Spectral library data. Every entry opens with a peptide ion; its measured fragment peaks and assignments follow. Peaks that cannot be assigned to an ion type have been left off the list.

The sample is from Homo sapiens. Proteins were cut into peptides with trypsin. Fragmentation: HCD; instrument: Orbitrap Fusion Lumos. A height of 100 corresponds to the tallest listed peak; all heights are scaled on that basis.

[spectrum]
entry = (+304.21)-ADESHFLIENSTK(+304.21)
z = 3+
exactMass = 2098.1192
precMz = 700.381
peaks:
'422.710' '100.00' b5^2
'496.244' '72.85' b6^2
'707.354' '43.55' b4
'552.786' '36.91' b7^2
'413.705' '27.98' b5-18^2
'882.486' '27.03' y5
'110.071' '25.20' immonium H
'753.443' '21.18' y4
'995.570' '18.52' y6
'639.400' '15.99' y3
'552.368' '14.38' y2
'451.320' '14.28' y1
'844.413' '12.23' b5
'620.322' '9.66' b3
'689.344' '9.00' b4-18
'1108.655' '8.88' y7
'609.328' '7.69' b8^2
'491.279' '7.15' b2
'864.475' '6.76' y5-18
'120.081' '6.16' immonium F
'865.462' '5.87' y5-17
'673.850' '5.19' b9^2
'816.418' '3.84' a5
'1104.566' '3.70' b7
'736.417' '3.63' y4-17
'991.480' '3.55' b6
'978.544' '3.38' y6-17
'233.165' '3.30' int(FL-28)
'305.214' '2.92' tag ion
'487.239' '2.50' b6-18^2
'1255.724' '2.49' y8
'679.360' '2.38' a4
'963.488' '2.36' a6
'826.402' '1.92' b5-18
'1091.632' '1.88' y7-17
'261.160' '1.86' int(FL)
Estimated confidence: 99%

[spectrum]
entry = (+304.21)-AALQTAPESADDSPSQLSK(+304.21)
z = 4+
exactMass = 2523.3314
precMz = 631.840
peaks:
'538.353' '100.00' y2
'560.373' '79.05' b3
'447.289' '69.53' b2
'451.320' '64.75' y1
'651.437' '39.94' y3
'688.432' '35.06' b4
'860.516' '28.32' b6
'771.468' '20.95' b5-18
'963.579' '20.65' y6
'789.480' '19.38' b5
'615.226' '17.82' int(PESADD)
'500.199' '15.52' int(PESAD)
'842.507' '14.69' b6-18
'227.103' '13.02' int(PE)
'305.214' '12.41' tag ion
'376.252' '12.40' b1
'314.135' '11.94' int(PES)
'313.151' '10.08' int(PSQ)
'832.919' '9.23' y13^2
'199.108' '9.22' int(PE-28)
'866.526' '8.32' y5
'1050.612' '7.97' y7
'295.140' '6.41' int(PSQ-18)
'779.494' '6.26' y4
'381.246' '6.02' y4-18^2
Estimated confidence: 99%

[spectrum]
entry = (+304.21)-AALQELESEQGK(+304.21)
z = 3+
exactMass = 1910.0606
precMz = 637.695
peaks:
'817.474' '100.00' b5
'508.342' '85.84' y2
'560.373' '69.63' b3
'447.289' '53.91' b2
'688.432' '47.97' b4
'852.475' '23.24' y5
'619.374' '21.30' y3-17
'451.320' '20.48' y1
'930.559' '19.25' b6
'1059.601' '16.43' b7
'258.108' '12.93' int(QE)
'376.252' '12.85' b1
'765.443' '10.87' y4
'981.518' '10.14' y6
'240.098' '7.97' int(QE-18)
'217.082' '7.90' int(ES)
'189.087' '7.28' int(ES-28)
'215.139' '7.08' int(EL-28)
'305.214' '6.95' tag ion
'199.071' '6.51' int(ES-18)
'789.479' '6.34' a5
'243.134' '6.32' int(EL)
'800.448' '5.21' b5-17
'963.507' '4.23' y6-18
'310.190' '4.14' y3-17^2
'747.432' '4.14' y4-18
'660.437' '3.92' a4
'532.378' '3.84' a3
'254.674' '3.82' y2^2
Estimated confidence: 99%